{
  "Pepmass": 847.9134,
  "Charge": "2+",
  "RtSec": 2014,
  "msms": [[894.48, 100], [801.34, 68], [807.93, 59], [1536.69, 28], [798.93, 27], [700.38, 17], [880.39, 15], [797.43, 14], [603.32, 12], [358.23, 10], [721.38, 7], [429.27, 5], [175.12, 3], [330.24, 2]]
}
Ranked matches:
- [TMT6plex]-QAY[Phospho]EPPPPPAYR, firm
Mods: a TMT 6/10/11-plex tag on the N-terminus and phosphorylation on Y3
Calculated monoisotopic mass: 1693.8068 Da
Error: +3.2 ppm
Share of listed intensity explained: 74%
Backbone bonds with an ion: 7 of 11
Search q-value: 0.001
Source protein: Thyroid receptor-interacting protein 6 (TRIP6, Q15654)
Organism: Homo sapiens
Residues whose order the peaks leave open: Y3-E4, P8-Y11
Annotated peaks:
175.12  y1
358.23  b1
429.27  b2
603.32  y5
700.38  y6
797.43  y7
798.93  precursor-H3PO4²⁺
801.34  b4
880.39  b5-H2O
894.48  y8

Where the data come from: The origin of the sample is Homo sapiens. Experimental condition: material: KRAS G12C lung cancer cell lines; genotype: KRAS G12C; extract: phosphotyrosine peptide enrichment (anti-pY-1000 and IMAC). The peptides come from proteins digested with trypsin. The experiment used Q Exactive as its mass spectrometer.